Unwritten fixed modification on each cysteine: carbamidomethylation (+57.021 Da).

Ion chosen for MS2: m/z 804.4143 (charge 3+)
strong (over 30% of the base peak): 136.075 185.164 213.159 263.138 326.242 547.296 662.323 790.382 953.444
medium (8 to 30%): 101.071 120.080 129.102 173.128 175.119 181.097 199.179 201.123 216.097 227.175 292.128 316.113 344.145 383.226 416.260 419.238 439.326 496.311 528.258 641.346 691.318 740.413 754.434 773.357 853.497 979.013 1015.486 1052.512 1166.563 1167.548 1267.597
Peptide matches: {"LVLLADEVYQTNVYQDQRPF": "very high"}
Mods: none
Formula: C110H167N27O34
Precursor error: +1.7 ppm
Intensity explained: 77%
Backbone bonds with an ion: 14 of 19
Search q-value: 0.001
Protein match: Aminotransferase class I/classII large domain-containing protein (AXG93_4689s1670, A0A176WKI5)
Location: 245-264
Taxon: Marchantia polymorpha
Neutral mass: 2410.221 Da
Peptide ends: one end was not made by the enzyme
Order taken from the database: L1-V2, A5-E7, Y9-Q10, P19-F20
Assignments:
y(2) 263.138
y(3) 419.238
y(4) 547.296
y(5) 662.323
y(6) 790.382
y(7) 953.444
y(8) 1052.512
y(9) 1166.563
y(10) 1267.597
b(2) 213.159
b(3) 326.242
b(4) 439.326
b(7) 754.434
b(8) 853.497
y(6)-NH3 773.357
a(2) 185.164
internal-LL-CO 199.179
internal-TN 216.097
internal-LL 227.175
internal-YQ 292.128
internal-ADE 316.113
internal-DEV 344.145
imm. Q 101.071
imm. F 120.080
imm. Y 136.075

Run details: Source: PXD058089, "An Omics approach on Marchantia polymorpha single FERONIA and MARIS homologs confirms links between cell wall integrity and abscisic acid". Species: Marchantia polymorpha. Experimental condition: run type: fraction series; material: thallus with rhizoids; pooled conditions: Tak-1, Tak-2, Mpfer-1, Mpmri-1; extract: strong cation exchange fractionation; fraction: SCX fraction 8. The enzyme used for digestion was trypsin. Peptides were fragmented with HCD and the spectra were recorded on Q Exactive Plus.